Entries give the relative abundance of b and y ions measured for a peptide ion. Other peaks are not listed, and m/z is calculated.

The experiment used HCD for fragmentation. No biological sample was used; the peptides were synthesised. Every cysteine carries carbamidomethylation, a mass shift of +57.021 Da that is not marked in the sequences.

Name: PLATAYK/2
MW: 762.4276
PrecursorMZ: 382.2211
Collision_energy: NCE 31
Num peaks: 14
147.113 38 y(1)
211.144 38 b(2)
241.634 1 y(4) 2+
277.153 1 y(5) 2+
282.181 14 b(3)
310.176 27 y(2)
333.695 1 y(6) 2+
381.213 17 y(3)
383.229 17 b(4)
454.266 12 b(5)
482.261 17 y(4)
553.298 100 y(5)
617.329 3 b(6)
666.382 72 y(6)

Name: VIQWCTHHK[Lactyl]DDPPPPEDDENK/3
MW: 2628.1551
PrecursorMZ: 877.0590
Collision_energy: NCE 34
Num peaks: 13
147.113 12 y(1)
213.160 19 b(2)
261.156 14 y(2)
341.218 21 b(3)
472.204 13 y(8) 2+
505.225 9 y(4)
520.730 20 y(9) 2+
569.257 17 y(10) 2+
620.252 5 y(5)
846.348 28 y(7)
943.400 73 y(8)
1040.453 44 y(9)
1137.506 100 y(10)

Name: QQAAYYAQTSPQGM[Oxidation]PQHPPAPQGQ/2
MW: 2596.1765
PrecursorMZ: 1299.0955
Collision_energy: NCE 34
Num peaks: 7
257.124 11 b(2)
399.199 9 b(4)
429.209 16 y(4)
562.262 9 b(5)
694.352 100 y(7)
1056.522 26 y(10)
1485.690 8 y(14)

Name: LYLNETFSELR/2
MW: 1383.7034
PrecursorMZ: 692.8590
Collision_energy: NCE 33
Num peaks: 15
175.119 100 y(1)
277.155 37 b(2)
288.203 14 y(2)
390.239 2 b(3)
417.246 2 y(3)
504.278 8 y(4)
504.282 8 b(4)
633.324 3 b(5)
651.346 12 y(5)
752.394 20 y(6)
881.436 13 y(7)
881.440 13 b(7)
995.479 24 y(8)
1097.515 3 b(9)
1108.563 18 y(9)

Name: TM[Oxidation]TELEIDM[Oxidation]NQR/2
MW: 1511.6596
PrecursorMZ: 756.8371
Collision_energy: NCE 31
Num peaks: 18
175.119 27 y(1)
249.090 100 b(2)
303.178 7 y(2)
350.138 33 b(3)
417.220 14 y(3)
479.181 20 b(4)
564.256 26 y(4)
582.272 1 y(9) 2+
592.265 5 b(5)
679.283 58 y(5)
721.307 2 b(6)
792.367 43 y(6)
921.409 62 y(7)
949.418 2 b(8)
1034.494 53 y(8)
1096.454 1 b(9)
1163.536 17 y(9)
1264.584 39 y(10)

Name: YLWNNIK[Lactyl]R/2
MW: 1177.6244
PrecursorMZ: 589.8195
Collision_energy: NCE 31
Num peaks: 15
175.119 32 y(1)
277.155 23 b(2)
375.235 16 y(2)
451.746 6 y(6) 2+
463.234 2 b(3)
488.319 10 y(3)
502.764 1 b(7) 2+
508.288 1 y(7) 2+
577.277 2 b(4)
602.362 24 y(4)
691.320 1 b(5)
716.405 59 y(5)
804.404 1 b(6)
902.484 100 y(6)
1015.568 10 y(7)

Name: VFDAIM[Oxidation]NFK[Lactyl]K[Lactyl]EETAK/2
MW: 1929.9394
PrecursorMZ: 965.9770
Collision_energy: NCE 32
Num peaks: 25
147.113 31 y(1)
218.150 28 y(2)
247.144 38 b(2)
319.198 28 y(3)
362.171 100 b(3)
433.208 64 b(4)
448.240 21 y(4)
546.292 13 b(5)
562.795 2 y(8) 2+
577.283 35 y(5)
693.328 19 b(6)
693.334 19 y(10) 2+
749.877 2 y(11) 2+
777.399 39 y(6)
785.395 6 y(12) 2+
807.371 1 b(7)
954.439 6 b(8)
977.515 51 y(7)
1124.583 40 y(8)
1154.555 1 b(9)
1238.626 47 y(9)
1385.662 40 y(10)
1498.746 6 y(11)
1569.783 2 y(12)
1684.810 6 y(13)

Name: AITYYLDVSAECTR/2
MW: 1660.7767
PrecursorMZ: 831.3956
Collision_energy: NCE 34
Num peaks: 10
175.119 93 y(1)
185.128 58 b(2)
286.176 32 b(3)
436.197 17 y(3)
723.309 73 y(6)
822.377 50 y(7)
937.404 86 y(8)
1050.488 100 y(9)
1213.552 75 y(10)
1376.615 34 y(11)

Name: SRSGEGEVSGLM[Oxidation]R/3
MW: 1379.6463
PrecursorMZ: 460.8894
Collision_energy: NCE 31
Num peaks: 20
175.119 25 y(1)
218.123 1 y(3) 2+
246.634 6 y(4) 2+
290.150 12 y(5) 2+
322.154 12 y(2)
339.684 3 y(6) 2+
352.154 18 b(7) 2+
388.194 8 b(4)
401.688 4 b(8) 2+
432.716 2 y(8) 2+
435.238 8 y(3)
492.260 40 y(4)
517.237 27 b(5)
530.257 2 b(11) 2+
574.258 30 b(6)
579.292 74 y(5)
678.360 16 y(6)
703.301 100 b(7)
802.369 15 b(8)
807.403 5 y(7)

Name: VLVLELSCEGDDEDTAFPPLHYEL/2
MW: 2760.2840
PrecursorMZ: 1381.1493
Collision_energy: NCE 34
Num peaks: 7
213.160 47 b(2)
312.228 13 b(3)
554.355 8 b(5)
561.267 12 y(4)
771.404 8 y(6)
868.456 100 y(7)
1086.562 7 y(9)

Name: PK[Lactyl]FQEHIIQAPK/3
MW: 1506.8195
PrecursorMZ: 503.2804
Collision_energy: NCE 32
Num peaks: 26
147.113 83 y(1)
244.166 100 y(2)
298.176 28 b(2)
315.203 28 y(3)
403.748 13 y(7) 2+
420.206 83 b(6) 2+
443.261 17 y(4)
445.245 13 b(3)
468.269 6 y(8) 2+
476.748 39 b(7) 2+
533.290 32 b(8) 2+
556.345 59 y(5)
573.303 9 b(4)
597.319 53 b(9) 2+
605.833 32 y(10) 2+
632.838 17 b(10) 2+
669.429 36 y(6)
681.364 1 b(11) 2+
702.346 23 b(5)
705.891 17 y(11) 2+
806.488 2 y(7)
839.405 23 b(6)
935.531 3 y(8)
952.489 11 b(7)
1063.589 1 y(9)
1065.573 9 b(8)

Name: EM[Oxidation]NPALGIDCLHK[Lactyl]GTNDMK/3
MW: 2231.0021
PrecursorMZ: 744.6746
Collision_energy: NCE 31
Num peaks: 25
147.113 71 y(1)
254.115 8 y(4) 2+
277.085 83 b(2)
278.153 100 y(2)
391.128 36 b(3)
393.180 8 y(3)
433.208 5 y(7) 2+
501.737 9 y(8) 2+
507.223 8 y(4)
558.279 11 y(9) 2+
608.271 1 y(5)
665.292 51 y(6)
672.302 1 b(6)
695.808 1 y(11) 2+
780.861 3 y(13) 2+
863.400 1 b(15) 2+
865.408 40 y(7)
872.921 6 y(15) 2+
921.448 7 y(16) 2+
957.435 10 b(9)
1002.467 36 y(8)
1051.987 1 y(18) 2+
1115.551 5 y(9)
1560.714 8 y(13)
1624.746 1 b(14)

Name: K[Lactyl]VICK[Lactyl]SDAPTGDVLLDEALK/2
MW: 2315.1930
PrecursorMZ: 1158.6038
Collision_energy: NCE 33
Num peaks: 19
147.113 14 y(1)
260.197 12 y(2)
300.192 76 b(2)
331.234 10 y(3)
413.276 38 b(3)
460.277 16 y(4)
575.304 33 y(5)
688.388 23 y(6)
801.472 21 y(7)
900.540 19 y(8)
1015.567 5 y(9)
1029.009 4 b(18) 2+
1072.589 11 y(10)
1173.636 7 y(11)
1270.689 100 y(12)
1341.726 31 y(13)
1456.753 19 y(14)
1543.785 41 y(15)
1743.901 8 y(16)